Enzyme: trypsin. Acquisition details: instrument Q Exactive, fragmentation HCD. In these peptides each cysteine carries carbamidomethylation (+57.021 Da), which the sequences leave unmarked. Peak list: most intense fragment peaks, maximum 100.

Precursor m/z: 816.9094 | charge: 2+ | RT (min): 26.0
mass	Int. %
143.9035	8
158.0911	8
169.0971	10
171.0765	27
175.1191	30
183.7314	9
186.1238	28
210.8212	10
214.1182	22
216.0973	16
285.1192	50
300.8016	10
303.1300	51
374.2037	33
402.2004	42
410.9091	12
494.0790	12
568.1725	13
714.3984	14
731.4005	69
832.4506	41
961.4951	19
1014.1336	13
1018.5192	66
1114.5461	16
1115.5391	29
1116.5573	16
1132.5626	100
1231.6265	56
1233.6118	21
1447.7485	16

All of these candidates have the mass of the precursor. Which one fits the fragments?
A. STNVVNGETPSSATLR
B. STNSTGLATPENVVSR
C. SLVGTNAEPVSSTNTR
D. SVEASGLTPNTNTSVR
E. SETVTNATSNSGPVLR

STNVVNGETPSSATLR, labeled A. Counting the matched b and y ions gives 9 for A, 2 for B, 1 for C, 1 for D and 1 for E.

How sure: near certain, 99%
Ion assignments:
mz,ion
1132.5626,y11
731.4005,y7
1018.5192,y10
1231.6265,y12
303.1300,b3
285.1192,b3-H2O
402.2004,b4
832.4506,y8
374.2037,a4
175.1191,y1
1115.5391,y11-NH3
186.1238,int NV-CO
171.0765,b2-H2O
214.1182,int NV
961.4951,y9
216.0973,int TN
1114.5461,y11-H2O
158.0911,y1-NH3